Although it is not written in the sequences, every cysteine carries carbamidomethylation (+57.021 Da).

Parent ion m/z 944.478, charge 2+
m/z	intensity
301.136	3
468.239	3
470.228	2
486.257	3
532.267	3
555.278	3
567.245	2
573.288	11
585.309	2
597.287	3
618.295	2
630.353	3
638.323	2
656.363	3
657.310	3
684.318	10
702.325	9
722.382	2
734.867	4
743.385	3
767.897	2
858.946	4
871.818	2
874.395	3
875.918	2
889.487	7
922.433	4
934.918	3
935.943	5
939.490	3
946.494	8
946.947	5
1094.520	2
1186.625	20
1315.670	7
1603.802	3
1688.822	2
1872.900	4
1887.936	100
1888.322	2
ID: SSVEGLEPAENK[hydroxyisobutyryl]CLLR
How sure: 0.40
Measured neutral mass: 1886.941 Da
Fragment ions: {"555.28": "b6-H2O", "573.29": "b6", "585.31": "y9-NH3²⁺", "684.32": "b7-H2O", "702.33": "b7", "734.87": "y12-NH3²⁺", "743.39": "y12²⁺", "889.49": "y6", "1186.63": "y9", "1315.67": "y10", "1887.94": "precursor"}

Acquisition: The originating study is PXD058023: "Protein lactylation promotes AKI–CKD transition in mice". Sample source (organism): Mus musculus. Sample details: material: kidney. Digestion of the proteins employed trypsin. MS used: timsTOF Pro. Fragment m/z values are singly charged equivalents where a charge could be assigned, and as recorded otherwise.